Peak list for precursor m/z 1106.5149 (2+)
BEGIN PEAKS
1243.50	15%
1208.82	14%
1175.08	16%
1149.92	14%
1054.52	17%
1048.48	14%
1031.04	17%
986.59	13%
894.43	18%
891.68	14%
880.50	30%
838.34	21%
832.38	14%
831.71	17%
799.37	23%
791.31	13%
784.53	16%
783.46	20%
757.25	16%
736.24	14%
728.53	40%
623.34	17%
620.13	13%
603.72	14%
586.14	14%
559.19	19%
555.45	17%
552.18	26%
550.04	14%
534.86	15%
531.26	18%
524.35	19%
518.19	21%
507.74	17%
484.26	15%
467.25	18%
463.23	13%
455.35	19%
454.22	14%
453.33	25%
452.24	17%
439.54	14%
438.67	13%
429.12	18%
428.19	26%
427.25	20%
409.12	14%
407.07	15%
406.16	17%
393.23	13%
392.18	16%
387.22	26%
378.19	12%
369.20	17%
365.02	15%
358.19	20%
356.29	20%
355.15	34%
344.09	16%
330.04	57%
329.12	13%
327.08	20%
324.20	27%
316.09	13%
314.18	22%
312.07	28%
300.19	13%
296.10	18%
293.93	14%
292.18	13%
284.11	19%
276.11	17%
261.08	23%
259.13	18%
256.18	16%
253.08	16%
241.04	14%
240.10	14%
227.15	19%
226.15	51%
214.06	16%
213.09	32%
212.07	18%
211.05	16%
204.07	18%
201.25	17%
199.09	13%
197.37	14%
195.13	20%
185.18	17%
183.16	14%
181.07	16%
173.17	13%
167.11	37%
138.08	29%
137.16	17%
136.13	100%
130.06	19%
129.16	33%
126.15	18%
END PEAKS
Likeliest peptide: [Acetyl]-S[Phospho]NEPPPPYPGGPTAPLLEEK (very high)
Modified residues: acetylation on the N-terminus and phosphorylation on S1
Formula: C97H147N22O35P
Calculated monoisotopic mass: 2211.0137 Da
Precursor error: +0.7 ppm
Bond coverage: 8 of 19
Protein match: Cell death-inducing p53-target protein 1 (Cdip1, Q9DB75)
Position in protein: 2-21
Organism: Mus musculus
Measured neutral mass: 2211.015 Da
Ions assigned: 129.16 [y1-H2O], 136.13 [imm Y], 226.15 [b2-H3PO4], 276.11 [y2], 296.10 [a2], 324.20 [b2], 355.15 [b3-H3PO4], 452.24 [b4-H3PO4], 453.33 [b3], 518.19 [y4], 728.53 [y6], 799.37 [y7], 880.50 [y17^2], 986.59 [b8-H2O], 1054.52 [y10], 1208.82 [y12]

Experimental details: This one is from Mus musculus. The instrument in this experiment was Orbitrap Fusion Lumos. Low-resolution MS/MS; allow 0.5 m/z on fragment masses.